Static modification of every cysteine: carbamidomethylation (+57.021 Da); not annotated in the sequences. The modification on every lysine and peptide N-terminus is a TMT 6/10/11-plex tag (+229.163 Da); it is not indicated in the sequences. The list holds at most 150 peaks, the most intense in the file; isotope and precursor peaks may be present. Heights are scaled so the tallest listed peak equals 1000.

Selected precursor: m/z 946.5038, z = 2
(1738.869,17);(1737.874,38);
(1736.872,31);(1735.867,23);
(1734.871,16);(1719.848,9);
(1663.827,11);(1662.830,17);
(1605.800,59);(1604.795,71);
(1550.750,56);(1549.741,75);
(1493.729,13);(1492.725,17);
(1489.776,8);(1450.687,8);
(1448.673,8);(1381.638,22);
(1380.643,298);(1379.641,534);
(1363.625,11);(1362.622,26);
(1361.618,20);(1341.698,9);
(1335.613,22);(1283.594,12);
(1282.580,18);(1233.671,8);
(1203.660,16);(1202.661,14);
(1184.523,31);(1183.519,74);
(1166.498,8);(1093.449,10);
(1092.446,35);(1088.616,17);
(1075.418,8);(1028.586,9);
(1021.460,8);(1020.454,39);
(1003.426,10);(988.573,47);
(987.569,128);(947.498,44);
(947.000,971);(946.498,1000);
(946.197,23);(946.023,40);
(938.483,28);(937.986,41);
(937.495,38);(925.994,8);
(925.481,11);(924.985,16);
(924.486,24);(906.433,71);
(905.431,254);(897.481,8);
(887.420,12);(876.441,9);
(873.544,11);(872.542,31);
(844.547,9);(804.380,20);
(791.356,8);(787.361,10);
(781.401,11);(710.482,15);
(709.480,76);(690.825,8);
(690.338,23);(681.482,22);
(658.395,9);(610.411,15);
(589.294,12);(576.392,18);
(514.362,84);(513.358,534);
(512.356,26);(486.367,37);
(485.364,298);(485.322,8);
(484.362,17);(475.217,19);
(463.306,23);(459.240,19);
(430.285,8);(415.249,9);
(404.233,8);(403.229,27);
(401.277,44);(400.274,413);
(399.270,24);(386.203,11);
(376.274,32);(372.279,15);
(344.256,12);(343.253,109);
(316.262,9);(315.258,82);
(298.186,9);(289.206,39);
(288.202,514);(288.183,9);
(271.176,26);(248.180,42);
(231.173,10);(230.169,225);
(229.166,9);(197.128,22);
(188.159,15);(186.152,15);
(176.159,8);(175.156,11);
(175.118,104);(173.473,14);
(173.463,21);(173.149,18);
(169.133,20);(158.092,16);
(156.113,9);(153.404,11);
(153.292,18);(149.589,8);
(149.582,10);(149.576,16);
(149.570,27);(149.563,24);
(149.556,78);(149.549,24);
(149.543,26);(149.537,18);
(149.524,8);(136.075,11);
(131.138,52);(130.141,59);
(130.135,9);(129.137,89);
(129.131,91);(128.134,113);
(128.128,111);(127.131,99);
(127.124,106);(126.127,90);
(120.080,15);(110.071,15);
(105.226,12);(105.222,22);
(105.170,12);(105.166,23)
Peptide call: LGIPVYDTNTGEDIR [0.99]
Precursor mass error: +2.1 ppm | Explained intensity: 86% | Cleavages seen: 13 of 14 | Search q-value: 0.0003 | Source protein: Fatty acid synthase subunit beta (CTHT_0037750, G0S867) | Neutral mass: 1890.993 Da
Explained peaks: 946.498 (prec++); 947.000 (prec++ iso1); 513.358 (b3); 1379.641 (y12); 288.202 (y2); 400.274 (b2); 485.364 (a3); 1380.643 (y12 iso1); 905.431 (y8); 230.169 (intact tag); 987.569 (b7); 128.134 (reporter); 128.128 (reporter); 343.253 (b1); 127.124 (reporter); 175.118 (y1); 127.131 (reporter); 129.131 (reporter); 126.127 (reporter); 129.137 (reporter); 514.362 (b3 iso1); 315.258 (a1); 709.480 (b5); 1549.741 (y14); 1183.519 (y10); 906.433 (y8 iso1); 1604.795 (b13); 130.141 (reporter); 1605.800 (b13 iso1); 1550.750 (y14 iso1); 131.138 (reporter); 988.573 (b7 iso1); 401.277 (b2 iso1); 947.498 (prec++ iso2); 289.206 (y2 iso1); 1020.454 (y9); 937.495 (prec-H2O++); 486.367 (a3 iso1); 872.542 (b6); 1184.523 (y10 iso1); 403.229 (y3); 1362.622 (y12-NH3); 271.176 (y2-NH3); 690.338 (y6); 197.128 (int. PV); 1381.638 (y12 iso2); 681.482 (a5); 169.133 (int. PV-CO); 1361.618 (y12-H2O); 804.380 (y7); 475.217 (int. PVYD); 1282.580 (y11); 1088.616 (b8); 1492.725 (y13); 1203.660 (b9 iso1); 158.092 (y1-NH3); 710.482 (b5 iso1); 372.279 (a2); 610.411 (b4); 1202.661 (b9); 1493.729 (y13 iso1); 589.294 (y5); 344.256 (b1 iso1); 887.420 (y8-H2O); 1283.594 (y11 iso1); 873.544 (b6 iso1); 136.075 (Imm-Y); 1363.625 (y12-NH3 iso1); 386.203 (y3-NH3); 787.361 (y7-NH3); 1003.426 (y9-NH3); 231.173 (intact tag iso1); 844.547 (a6); 130.135 (reporter); 316.262 (a1 iso1); 1489.776 (b12); 404.233 (y3 iso1); 1166.498 (y10-NH3); 1021.460 (y9 iso1)

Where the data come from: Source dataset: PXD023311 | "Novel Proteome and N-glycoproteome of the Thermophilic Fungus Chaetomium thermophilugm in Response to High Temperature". Organism(s): Thermochaetoides thermophila. The sample: strain: CGMCC 3.17990; material: mycelium; medium: CCM medium; time: 3 days growth; temperature: 30, 50 and 55 °C mixed in one TMT set; fraction: 12. Digestion enzyme: trypsin. Acquisition details: instrument Q Exactive Plus, fragmentation HCD.